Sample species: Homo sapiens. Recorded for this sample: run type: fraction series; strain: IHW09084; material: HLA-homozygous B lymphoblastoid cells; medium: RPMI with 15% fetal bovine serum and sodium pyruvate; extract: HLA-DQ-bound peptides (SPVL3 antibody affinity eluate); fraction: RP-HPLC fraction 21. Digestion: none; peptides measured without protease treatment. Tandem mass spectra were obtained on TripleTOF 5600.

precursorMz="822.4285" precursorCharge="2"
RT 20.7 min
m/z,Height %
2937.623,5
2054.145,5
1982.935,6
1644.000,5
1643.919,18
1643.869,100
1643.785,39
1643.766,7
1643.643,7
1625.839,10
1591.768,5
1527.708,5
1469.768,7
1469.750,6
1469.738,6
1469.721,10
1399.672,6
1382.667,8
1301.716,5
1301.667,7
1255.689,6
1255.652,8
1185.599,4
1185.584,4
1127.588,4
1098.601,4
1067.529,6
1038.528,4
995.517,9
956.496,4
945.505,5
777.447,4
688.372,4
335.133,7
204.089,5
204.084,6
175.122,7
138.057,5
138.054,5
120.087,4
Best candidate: INDVTRAWGLEVDR 90%
Elemental formula: C71H114N22O23
Calculated mass: 1642.8427 Da
Bonds covered: 5 of 13
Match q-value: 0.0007
From protein: Stomatin-like protein 1 (STOML1, Q9UBI4)
Protein's organism: Homo sapiens
Precursor neutral mass: 1642.842 Da
Order not fixed by the main ion series: I1-D3, V4-R6, A7-W8, G9-E11, V12-D13
Assignments:
precursor+: 1643.87
b9-H2O+: 995.52
b11+: 1255.65
y1+: 175.12
y12-NH3+: 1399.67
b13+: 1469.74
y11+: 1301.72
y8+: 945.51
y10-NH3+: 1185.60
b8+: 956.50
y6+: 688.37